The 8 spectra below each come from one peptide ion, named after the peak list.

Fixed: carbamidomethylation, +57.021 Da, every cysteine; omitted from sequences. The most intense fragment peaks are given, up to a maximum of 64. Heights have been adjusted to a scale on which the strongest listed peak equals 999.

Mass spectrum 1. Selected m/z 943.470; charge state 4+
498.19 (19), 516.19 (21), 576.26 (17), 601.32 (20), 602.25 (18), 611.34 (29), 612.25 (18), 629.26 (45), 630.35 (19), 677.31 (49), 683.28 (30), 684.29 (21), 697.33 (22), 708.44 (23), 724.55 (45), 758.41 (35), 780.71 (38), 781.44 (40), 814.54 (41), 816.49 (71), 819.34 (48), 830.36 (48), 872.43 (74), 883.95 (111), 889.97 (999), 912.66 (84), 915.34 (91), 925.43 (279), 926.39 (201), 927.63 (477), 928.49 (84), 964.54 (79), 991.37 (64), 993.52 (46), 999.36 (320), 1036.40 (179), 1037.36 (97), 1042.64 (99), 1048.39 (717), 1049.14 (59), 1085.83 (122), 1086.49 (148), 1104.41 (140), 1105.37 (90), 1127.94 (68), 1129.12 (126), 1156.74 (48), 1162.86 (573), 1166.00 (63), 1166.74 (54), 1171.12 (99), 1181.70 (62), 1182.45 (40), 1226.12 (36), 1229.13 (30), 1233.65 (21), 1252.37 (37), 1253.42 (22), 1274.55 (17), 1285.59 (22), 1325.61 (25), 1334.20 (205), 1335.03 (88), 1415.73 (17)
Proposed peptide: WVTEIFSQIPNN[+0.9840]GLPRPNFGHLTDPFDTPAFNK (85%) or WVTEIFSQIPN[+0.9840]NGLPRPNFGHLTDPFDTPAFNK (10%)
The peaks do not settle the modification site.
Mods: deamidation on N12
Monoisotopic mass: 3769.8529 Da
Matched intensity: 67%
Peak annotations for the leading candidate:
- 889.97: y24(3+)
- 1048.39: y28(3+)
- 1162.86: y31(3+)
- 927.63: b16(2+) or y25(3+)
- 999.36: y27(3+)
- 1334.20: y24(2+)
- 1036.40: y9
- 1104.41: b9
- 1129.12: y30(3+)
- 1085.83: y19(2+) or y29(3+)
- 883.95: y24-H2O(3+)
- 1171.12: y21(2+) or b31(3+)
- 1037.36: y9 M+1
- 1105.37: b9 M+1
- 912.66: b24(3+)
- 991.37: b8
- 677.31: y6
- 629.26: b5
- 758.41: b6-H2O
- 611.34: b5-H2O
- 1285.59: y23(2+)
- 516.19: b4
- 630.35: b5 M+1

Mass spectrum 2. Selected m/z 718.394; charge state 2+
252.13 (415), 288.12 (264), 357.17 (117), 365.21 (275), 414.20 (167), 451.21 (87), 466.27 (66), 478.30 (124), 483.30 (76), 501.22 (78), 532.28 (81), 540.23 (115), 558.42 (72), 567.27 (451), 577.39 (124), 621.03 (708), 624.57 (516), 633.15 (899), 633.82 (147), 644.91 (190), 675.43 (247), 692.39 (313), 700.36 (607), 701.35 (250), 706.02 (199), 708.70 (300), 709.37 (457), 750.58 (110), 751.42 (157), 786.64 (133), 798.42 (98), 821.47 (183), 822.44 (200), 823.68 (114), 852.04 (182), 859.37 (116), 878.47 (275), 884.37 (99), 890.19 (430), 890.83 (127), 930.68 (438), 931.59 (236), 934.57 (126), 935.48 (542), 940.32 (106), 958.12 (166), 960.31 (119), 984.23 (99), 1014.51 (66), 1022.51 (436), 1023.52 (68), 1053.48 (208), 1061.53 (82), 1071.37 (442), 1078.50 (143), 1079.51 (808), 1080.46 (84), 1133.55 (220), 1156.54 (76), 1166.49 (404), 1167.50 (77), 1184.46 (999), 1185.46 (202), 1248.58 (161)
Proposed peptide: LGWGSGWDVLLPK[+8.0142] (99%)
Mods: a heavy SILAC label on K13
Monoisotopic mass: 1434.7751 Da
Matched intensity: 49%
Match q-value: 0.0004
Peak annotations:
- 1184.46: b11
- 633.15: y11(2+)
- 1079.51: y10
- 935.48: y8
- 709.37: precursor-H2O(2+)
- 1071.37: b10
- 1022.51: y9
- 252.13: y2
- 692.39: y6
- 878.47: y7
- 365.21: y3
- 1053.48: b10-H2O
- 1185.46: b11 M+1
- 414.20: b4
- 1248.58: y11-NH3
- 478.30: y4
- 577.39: y5
- 357.17: b3
- 859.37: b8
- 540.23: b6-H2O or y10(2+)
- 940.32: b9-H2O
- 1080.46: y10 M+1
- 1061.53: y10-H2O
- 501.22: b5
- 483.30: b5-H2O
- 1156.54: a11
- 1023.52: y9 M+1

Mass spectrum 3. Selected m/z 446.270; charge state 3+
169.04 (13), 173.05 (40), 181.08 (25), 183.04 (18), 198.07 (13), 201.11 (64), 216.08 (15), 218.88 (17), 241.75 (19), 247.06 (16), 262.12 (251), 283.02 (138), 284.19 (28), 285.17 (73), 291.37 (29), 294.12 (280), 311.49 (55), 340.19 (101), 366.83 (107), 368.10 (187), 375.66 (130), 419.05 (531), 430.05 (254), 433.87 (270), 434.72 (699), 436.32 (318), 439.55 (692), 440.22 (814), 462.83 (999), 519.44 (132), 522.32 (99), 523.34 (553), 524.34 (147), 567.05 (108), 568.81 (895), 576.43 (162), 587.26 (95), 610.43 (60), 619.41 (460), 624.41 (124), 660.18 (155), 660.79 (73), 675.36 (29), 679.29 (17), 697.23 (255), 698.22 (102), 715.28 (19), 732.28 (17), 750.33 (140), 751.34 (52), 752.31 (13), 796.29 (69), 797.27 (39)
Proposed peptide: QGNLSSQVPLK[+4.0251]R[+6.0201] (99%)
Mods: a SILAC label on K11 and a heavy SILAC label on R12
Monoisotopic mass: 1335.7868 Da
Matched intensity: 49%
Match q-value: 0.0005
Peak annotations:
- 462.83: y8(2+)
- 440.22: precursor-H2O(3+)
- 523.34: y4
- 419.05: y7(2+)
- 294.12: b6(2+)
- 697.23: b7-H2O
- 262.12: y4(2+)
- 576.43: y10(2+)
- 524.34: y4 M+1
- 750.33: y6
- 283.02: b3-NH3
- 519.44: y9(2+)
- 375.66: y6(2+)
- 698.22: b7-H2O M+1
- 587.26: b6
- 285.17: b6-H2O(2+)
- 751.34: y6 M+1
- 181.08: y1

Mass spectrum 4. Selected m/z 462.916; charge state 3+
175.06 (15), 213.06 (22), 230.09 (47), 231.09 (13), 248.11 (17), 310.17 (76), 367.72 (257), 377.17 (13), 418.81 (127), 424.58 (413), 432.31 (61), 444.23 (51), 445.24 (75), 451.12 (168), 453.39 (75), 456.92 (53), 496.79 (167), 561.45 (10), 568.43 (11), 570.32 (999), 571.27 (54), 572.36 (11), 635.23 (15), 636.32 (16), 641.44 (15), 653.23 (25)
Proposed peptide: DK[+4.0251]FEEDR[+6.0201]IYR[+6.0201] (99%)
Mods: a SILAC label on K2, a heavy SILAC label on R7 and a heavy SILAC label on R10
Monoisotopic mass: 1385.7280 Da
Matched intensity: 73%
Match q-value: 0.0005
Peak annotations:
- 570.32: y8(2+)
- 424.58: y9(3+)
- 367.72: y5(2+)
- 496.79: y7(2+)
- 310.17: y4(2+)
- 432.31: y6(2+)
- 230.09: b2-H2O
- 653.23: b5

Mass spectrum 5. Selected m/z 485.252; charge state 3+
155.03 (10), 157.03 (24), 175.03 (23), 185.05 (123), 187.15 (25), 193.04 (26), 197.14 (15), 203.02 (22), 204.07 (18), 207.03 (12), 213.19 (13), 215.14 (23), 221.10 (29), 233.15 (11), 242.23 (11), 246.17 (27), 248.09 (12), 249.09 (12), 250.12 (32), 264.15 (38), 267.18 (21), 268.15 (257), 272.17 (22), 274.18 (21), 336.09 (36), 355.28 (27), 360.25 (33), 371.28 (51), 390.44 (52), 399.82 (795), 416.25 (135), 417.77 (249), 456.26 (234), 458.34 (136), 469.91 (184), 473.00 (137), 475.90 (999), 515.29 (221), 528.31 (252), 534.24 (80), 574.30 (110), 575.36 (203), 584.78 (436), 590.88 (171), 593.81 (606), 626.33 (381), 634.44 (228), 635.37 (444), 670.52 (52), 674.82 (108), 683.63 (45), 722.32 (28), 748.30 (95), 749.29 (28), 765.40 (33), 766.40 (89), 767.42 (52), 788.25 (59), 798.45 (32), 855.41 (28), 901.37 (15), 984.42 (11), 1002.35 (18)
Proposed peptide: SPTLYGISHDDLK[+8.0142] (99%)
Mods: a heavy SILAC label on K13
Monoisotopic mass: 1452.7340 Da
Matched intensity: 41%
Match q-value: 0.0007
Peak annotations:
- 593.81: b11(2+)
- 635.37: y5 or y11(2+)
- 584.78: y10(2+)
- 626.33: y11-H2O(2+)
- 268.15: y2
- 528.31: y9(2+)
- 456.26: y12(3+)
- 469.91: b9-H2O(2+)
- 185.05: b2
- 674.82: y12-H2O(2+)
- 534.24: a5
- 722.32: y6
- 157.03: a2

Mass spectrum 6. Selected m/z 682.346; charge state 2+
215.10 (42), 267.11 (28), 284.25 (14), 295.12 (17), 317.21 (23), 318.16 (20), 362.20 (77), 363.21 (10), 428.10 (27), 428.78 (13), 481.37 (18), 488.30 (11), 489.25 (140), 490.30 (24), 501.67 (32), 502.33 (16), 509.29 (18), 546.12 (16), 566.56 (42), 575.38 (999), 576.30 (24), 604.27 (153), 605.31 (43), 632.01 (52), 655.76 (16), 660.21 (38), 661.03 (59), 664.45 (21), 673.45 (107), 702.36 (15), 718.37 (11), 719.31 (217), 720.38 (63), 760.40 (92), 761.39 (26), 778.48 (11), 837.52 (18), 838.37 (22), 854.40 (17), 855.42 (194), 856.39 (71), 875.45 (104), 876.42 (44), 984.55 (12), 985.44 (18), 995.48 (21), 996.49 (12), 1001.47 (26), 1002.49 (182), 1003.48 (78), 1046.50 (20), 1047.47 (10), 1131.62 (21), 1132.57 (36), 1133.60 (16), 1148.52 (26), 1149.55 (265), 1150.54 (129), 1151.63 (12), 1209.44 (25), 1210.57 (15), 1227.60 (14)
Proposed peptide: TIFFK[+8.0142]DDGNYK[+8.0142] (99%)
Mods: a heavy SILAC label on K5 and a heavy SILAC label on K11
Monoisotopic mass: 1362.6791 Da
Matched intensity: 84%
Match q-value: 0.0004
Peak annotations:
- 575.38: y9(2+)
- 1149.55: y9
- 719.31: y6
- 855.42: y7
- 1002.49: y8
- 604.27: y5
- 489.25: y4
- 1150.54: y9 M+1
- 673.45: precursor-H2O(2+)
- 875.45: b7
- 760.40: b6
- 1003.48: y8 M+1
- 362.20: b3
- 856.39: y7 M+1
- 720.38: y6 M+1
- 632.01: y10(2+)
- 876.42: b7 M+1
- 605.31: y5 M+1
- 215.10: b2
- 1132.57: y9-NH3
- 501.67: y8(2+)
- 761.39: b6 M+1
- 1209.44: b10
- 490.30: y4 M+1
- 838.37: y7-NH3
- 1131.62: y9-H2O
- 1046.50: b9
- 318.16: y2
- 1133.60: y9-NH3 M+1
- 1210.57: b10 M+1
- 1047.47: b9 M+1
- 363.21: b3 M+1

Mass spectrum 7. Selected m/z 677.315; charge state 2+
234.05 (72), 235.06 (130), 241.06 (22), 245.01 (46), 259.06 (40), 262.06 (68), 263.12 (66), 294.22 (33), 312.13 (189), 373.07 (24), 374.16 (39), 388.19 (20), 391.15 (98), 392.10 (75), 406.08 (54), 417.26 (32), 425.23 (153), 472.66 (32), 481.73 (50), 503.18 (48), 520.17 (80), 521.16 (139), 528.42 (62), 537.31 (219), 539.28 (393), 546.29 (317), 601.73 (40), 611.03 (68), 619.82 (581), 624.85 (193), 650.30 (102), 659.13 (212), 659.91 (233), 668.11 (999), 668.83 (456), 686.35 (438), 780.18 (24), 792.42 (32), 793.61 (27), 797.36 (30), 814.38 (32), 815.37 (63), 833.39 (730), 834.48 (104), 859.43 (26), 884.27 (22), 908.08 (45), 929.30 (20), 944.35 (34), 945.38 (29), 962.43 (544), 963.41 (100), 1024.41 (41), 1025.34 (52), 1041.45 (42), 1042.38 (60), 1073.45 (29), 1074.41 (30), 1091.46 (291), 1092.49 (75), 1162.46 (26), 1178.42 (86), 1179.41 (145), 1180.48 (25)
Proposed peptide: N[+0.9840]FEEFFNLHR (99%)
Mods: deamidation on N1
Monoisotopic mass: 1352.6150 Da
Matched intensity: 62%
Peak annotations:
- 833.39: y6
- 619.82: y9(2+)
- 962.43: y7
- 686.35: y5
- 539.28: y4
- 546.29: y8(2+)
- 1091.46: y8
- 537.31: y8-H2O(2+)
- 312.13: y2
- 425.23: y3
- 1179.41: b9
- 521.16: b4
- 235.06: a2
- 834.48: y6 M+1
- 650.30: b5-H2O
- 963.41: y7 M+1
- 1092.49: y8 M+1
- 392.10: b3
- 1042.38: b8
- 1025.34: b8-NH3
- 481.73: y7(2+)
- 503.18: b4-H2O
- 245.01: b2-H2O
- 1024.41: b8-H2O
- 374.16: b3-H2O
- 944.35: y7-H2O
- 294.22: y2-H2O
- 417.26: y6(2+)
- 1074.41: y8-NH3
- 797.36: b6-H2O
- 1073.45: y8-H2O
- 1162.46: b9-NH3
- 1180.48: b9 M+1
- 929.30: b7

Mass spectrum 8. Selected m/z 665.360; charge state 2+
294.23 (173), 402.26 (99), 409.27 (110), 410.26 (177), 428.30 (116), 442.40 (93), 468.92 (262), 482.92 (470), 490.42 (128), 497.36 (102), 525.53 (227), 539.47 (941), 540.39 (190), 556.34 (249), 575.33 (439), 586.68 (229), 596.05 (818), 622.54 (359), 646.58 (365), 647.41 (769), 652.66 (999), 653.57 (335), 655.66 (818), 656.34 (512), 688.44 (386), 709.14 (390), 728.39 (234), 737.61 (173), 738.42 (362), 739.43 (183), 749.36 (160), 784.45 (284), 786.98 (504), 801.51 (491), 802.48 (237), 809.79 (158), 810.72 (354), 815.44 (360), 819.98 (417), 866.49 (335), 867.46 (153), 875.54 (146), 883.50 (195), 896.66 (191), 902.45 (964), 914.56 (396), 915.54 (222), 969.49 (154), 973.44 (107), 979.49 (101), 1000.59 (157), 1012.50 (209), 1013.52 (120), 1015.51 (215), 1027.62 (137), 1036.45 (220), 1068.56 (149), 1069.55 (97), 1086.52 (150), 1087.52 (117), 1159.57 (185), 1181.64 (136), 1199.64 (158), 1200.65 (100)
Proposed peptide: AVGSISSTAFDIR[+6.0201] (99%)
Mods: a heavy SILAC label on R13
Monoisotopic mass: 1328.7032 Da
Matched intensity: 19%
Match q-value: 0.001
Peak annotations:
- 902.45: y8
- 656.34: precursor-H2O(2+)
- 815.44: y7
- 556.34: y4
- 728.39: y6
- 1036.45: b11
- 1015.51: y9
- 1159.57: y11
- 410.26: b5-H2O
- 294.23: y2
- 428.30: b5
- 409.27: y3
- 497.36: b6-H2O

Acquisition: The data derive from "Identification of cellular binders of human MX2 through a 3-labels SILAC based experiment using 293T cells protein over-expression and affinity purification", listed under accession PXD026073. Sample: Homo sapiens. The proteins had been digested by trypsin. The experiment used LTQ Orbitrap Velos as its mass spectrometer. The fragment scans are low resolution (about ±0.5 m/z).